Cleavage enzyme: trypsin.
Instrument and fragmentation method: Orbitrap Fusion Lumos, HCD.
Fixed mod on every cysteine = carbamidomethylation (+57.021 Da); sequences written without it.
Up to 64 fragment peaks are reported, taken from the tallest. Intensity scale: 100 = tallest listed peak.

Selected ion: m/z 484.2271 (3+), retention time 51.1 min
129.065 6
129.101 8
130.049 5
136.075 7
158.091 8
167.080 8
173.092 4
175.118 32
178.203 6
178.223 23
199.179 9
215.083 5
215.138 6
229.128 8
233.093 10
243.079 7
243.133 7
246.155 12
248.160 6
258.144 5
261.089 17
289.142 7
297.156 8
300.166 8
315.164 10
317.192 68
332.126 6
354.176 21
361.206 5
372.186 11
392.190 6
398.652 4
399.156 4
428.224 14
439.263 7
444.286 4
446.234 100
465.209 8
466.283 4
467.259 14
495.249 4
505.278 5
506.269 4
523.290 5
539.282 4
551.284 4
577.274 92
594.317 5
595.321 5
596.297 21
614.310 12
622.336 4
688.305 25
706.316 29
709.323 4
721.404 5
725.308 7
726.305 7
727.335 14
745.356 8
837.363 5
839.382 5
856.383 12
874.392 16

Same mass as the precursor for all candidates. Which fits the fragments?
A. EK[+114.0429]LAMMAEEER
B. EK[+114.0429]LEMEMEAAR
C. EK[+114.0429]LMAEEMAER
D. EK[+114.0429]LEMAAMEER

B, which is EK[+114.0429]LEMEMEAAR. b and y ion matches: 2 for A, 12 for B, 2 for C and 6 for D.

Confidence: firm
Explained peaks: 175.118 is y1; 246.155 is y2; 317.192 is y3; 446.234 is y4; 577.274 is y5; 289.142 is y5 2+; 706.316 is y6; 837.363 is y7; 372.186 is b2; 614.310 is b4; 745.356 is b5; 874.392 is b6; 158.091 is y1-NH3; 229.128 is y2-NH3; 300.166 is y3-NH3; 428.224 is y4-H2O; 688.305 is y6-H2O; 354.176 is b2-H2O; 467.259 is b3-H2O; 596.297 is b4-H2O; 727.335 is b5-H2O; 856.383 is b6-H2O; 215.138 is int. LE-CO; 233.093 is int. EM-CO; 243.079 is int. EM-H2O; 243.133 is int. LE; 261.089 is int. EM; 332.126 is int. MEA